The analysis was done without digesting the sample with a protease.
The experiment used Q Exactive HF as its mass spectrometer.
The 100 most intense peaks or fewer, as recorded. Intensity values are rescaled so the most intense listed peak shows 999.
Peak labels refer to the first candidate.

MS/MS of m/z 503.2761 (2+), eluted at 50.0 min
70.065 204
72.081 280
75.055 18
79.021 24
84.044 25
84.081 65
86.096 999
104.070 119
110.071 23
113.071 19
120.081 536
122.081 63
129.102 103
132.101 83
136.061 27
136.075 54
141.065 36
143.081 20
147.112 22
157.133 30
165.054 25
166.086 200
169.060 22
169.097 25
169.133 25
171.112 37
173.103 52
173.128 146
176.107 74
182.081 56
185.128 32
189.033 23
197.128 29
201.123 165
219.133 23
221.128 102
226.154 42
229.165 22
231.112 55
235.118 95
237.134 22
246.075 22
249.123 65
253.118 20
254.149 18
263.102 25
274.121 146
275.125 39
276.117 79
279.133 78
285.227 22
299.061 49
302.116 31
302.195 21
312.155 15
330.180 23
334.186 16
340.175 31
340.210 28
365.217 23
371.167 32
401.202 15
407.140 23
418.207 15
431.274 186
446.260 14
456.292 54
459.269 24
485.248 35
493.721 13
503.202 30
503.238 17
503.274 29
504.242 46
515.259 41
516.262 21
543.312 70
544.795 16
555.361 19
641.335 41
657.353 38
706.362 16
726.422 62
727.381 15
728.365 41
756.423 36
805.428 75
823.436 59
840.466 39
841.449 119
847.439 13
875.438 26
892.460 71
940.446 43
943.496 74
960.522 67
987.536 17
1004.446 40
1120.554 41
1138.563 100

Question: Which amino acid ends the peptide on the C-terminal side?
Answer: Phenylalanine, symbol F.

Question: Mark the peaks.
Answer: y1 +F 166.086, y6 706.362, y7 +V 805.428, y8 +S 892.460, b2 +IS 201.123, b4 +VR 456.292, b5 +V 555.361, b7 +GN 726.422, b8 +N 840.466, y2-NH3 263.102, y8-NH3 875.438, b8-NH3 823.436, a2 173.128, prec 2+ 503.274, Imm-V 72.081, Imm-L/I 86.096, Imm-F 120.081

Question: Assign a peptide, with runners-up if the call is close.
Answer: ISVRVGNNF
Confidence in the match: 0.99

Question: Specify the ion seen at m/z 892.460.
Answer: Peak at m/z 892.460, assigned y8: the last 8 residues (SVRVGNNF), charge 1+.